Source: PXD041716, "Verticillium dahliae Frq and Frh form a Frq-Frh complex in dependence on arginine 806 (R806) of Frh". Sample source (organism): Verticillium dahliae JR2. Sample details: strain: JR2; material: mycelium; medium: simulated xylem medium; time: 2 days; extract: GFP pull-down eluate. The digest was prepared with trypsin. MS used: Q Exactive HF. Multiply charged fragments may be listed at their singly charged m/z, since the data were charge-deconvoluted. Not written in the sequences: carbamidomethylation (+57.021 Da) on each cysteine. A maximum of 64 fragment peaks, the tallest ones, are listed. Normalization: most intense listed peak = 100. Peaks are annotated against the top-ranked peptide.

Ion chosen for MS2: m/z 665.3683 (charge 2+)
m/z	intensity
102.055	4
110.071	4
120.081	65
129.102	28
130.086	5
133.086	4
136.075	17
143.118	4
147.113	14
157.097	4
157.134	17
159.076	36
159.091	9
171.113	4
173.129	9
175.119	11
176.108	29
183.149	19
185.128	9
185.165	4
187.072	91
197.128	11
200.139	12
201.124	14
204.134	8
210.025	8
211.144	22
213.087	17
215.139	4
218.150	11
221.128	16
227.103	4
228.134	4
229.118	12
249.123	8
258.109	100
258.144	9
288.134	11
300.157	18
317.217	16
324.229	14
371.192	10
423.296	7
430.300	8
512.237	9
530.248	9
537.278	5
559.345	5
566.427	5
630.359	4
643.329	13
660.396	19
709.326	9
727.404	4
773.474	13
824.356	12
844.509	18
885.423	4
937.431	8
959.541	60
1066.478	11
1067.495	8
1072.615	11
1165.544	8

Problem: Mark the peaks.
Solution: 147.11: y1 +K, 218.15: y2 +A, 317.22: y3 +V, 430.30: y4 +I, 559.35: y5 +E, 660.40: y6 +T, 773.47: y7 +L, 844.51: y8 +A, 959.54: y9 +D, 1072.62: y10 +I, 187.07: b2 +DA, 258.11: b3 +A, 371.19: b4 +I, 129.10: y1-H2O, 130.09: y1-NH3, 200.14: y2-H2O, 201.12: y2-NH3, 159.08: a2, 143.12: VA-CO internal, 157.13: AI-CO internal, 171.11: VA internal, 185.13: AI internal, 197.13: LT-H2O internal, 215.14: LT internal, 229.12: ID internal, 300.16: AID internal, 102.06: E immonium

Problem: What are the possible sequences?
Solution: DAAIDALTEIVAK
Confidence: almost certain

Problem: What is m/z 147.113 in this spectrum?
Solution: m/z 147.113 is identified as y1, representing the last residue (K), charge 1+.

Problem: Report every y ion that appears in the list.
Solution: y1, y2, y3, y4, y5, y6, y7, y8, y9 and y10.

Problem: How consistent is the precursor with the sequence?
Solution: Taking 665.3666 as the calculated m/z, the error equals +2.5 ppm.

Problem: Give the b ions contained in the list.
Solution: b2, b3 and b4.